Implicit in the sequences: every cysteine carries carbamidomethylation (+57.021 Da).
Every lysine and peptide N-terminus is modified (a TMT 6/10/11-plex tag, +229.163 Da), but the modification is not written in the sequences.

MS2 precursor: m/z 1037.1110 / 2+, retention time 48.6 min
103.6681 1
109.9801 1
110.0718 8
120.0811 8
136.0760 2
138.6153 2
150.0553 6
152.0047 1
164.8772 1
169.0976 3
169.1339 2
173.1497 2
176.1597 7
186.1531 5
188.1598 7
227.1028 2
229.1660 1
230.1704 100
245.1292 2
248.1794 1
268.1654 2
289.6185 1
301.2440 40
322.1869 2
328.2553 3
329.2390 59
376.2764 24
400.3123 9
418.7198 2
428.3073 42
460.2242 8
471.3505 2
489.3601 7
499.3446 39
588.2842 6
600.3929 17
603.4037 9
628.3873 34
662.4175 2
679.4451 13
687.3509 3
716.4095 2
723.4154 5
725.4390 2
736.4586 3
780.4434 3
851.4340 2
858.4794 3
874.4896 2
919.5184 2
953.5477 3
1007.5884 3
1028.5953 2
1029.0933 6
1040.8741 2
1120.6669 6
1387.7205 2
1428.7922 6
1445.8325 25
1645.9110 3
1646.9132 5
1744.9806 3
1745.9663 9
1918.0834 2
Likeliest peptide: VVAEPVELAQEFRK
Match confidence: 99%
Also possible: nothing close
Chemical formula: C89[13C]8H159N21[15N]2O26 | Calculated monoisotopic mass: 2072.2036 Da | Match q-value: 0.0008 | Source protein: NADH dehydrogenase [ubiquinone] iron-sulfur protein 3, mitochondrial (Ndufs3, Q9DCT2) | Residues: 218-231 | Measured neutral mass: 2072.207 Da
Ion assignments: 230.1704 (cleaved tag), 329.2390 (b1), 428.3073 (b2), 301.2440 (a1), 499.3446 (b3), 628.3873 (b4), 1445.8325 (y10), 376.2764 (y1), 600.3929 (a4), 679.4451 (y3), 400.3123 (a2), 120.0811 (immonium F), 1120.6669 (y7), 1029.0933 (precursor-NH3^2+ isotope), 723.4154 (y10^2+), 1646.9132 (y12 isotope), 1007.5884 (y6), 953.5477 (b7), 1645.9110 (y12), 1744.9806 (y13), 919.5184 (y5-NH3), 1028.5953 (precursor-NH3^2+), 662.4175 (y3-NH3), 227.1028 (internal EP), 725.4390 (b5), 471.3505 (a3)

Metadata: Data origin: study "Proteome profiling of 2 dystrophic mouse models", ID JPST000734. Biological source: Mus musculus. The peptides result from digestion with trypsin. Mass spectrometer Q Exactive, fragmentation HCD.